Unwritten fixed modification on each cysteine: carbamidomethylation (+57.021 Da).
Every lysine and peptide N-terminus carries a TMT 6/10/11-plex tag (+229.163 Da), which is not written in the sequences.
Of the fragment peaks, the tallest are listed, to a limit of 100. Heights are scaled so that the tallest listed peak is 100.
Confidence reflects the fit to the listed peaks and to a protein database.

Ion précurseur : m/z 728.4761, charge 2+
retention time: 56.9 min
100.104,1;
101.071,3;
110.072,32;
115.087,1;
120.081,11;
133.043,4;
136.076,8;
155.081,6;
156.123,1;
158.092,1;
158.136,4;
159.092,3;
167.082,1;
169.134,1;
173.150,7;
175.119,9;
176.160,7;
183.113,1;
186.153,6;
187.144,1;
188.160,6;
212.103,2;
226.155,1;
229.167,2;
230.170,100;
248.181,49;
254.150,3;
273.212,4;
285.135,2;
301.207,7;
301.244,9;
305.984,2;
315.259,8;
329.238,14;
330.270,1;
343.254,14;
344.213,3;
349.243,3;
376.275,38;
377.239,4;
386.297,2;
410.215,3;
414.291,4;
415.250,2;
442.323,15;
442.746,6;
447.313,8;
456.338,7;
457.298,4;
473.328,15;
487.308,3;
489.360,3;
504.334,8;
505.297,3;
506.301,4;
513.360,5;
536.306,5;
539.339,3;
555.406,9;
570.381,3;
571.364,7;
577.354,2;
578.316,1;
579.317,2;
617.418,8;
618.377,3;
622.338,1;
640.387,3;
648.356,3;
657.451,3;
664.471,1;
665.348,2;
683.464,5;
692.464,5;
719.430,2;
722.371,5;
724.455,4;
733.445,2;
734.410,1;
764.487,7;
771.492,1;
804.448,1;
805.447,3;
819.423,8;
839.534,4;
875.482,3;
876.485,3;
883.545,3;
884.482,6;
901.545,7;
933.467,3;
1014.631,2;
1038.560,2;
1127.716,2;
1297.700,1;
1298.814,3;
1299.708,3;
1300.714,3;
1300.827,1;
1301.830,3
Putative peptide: VLLHFIQK
Probability correct: 99%
Not ruled out: none close
Mods: only the fixed ones
Chemical formula: C65[13C]8H120N14[15N]2O14
Calculated mass: 1454.9379 Da
Protein: Prostamide/prostaglandin F synthase (Prxl2b, Q9DB60)
Protein positions: 158-165
Neutral mass: 1454.938 Da
Interpreted peaks: 376.275 y1; 504.334 y2; 617.418 y3; 764.487 y4; 901.545 y5; 1014.631 y6; 1127.716 y7; 329.238 b1; 442.323 b2; 555.406 b3; 692.464 b4; 839.534 b5; 487.308 y2-NH3; 301.244 a1; 664.471 a4; 101.071 imm(Q); 110.072 imm(H); 120.081 imm(F); 230.170 whole tag

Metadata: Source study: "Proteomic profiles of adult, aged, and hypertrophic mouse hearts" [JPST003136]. Sample: Mus musculus. Sample details: strain: C57BL/6J; material: heart left ventricle. Digestion of the proteins employed trypsin. Data were collected with HCD fragmentation on Q Exactive.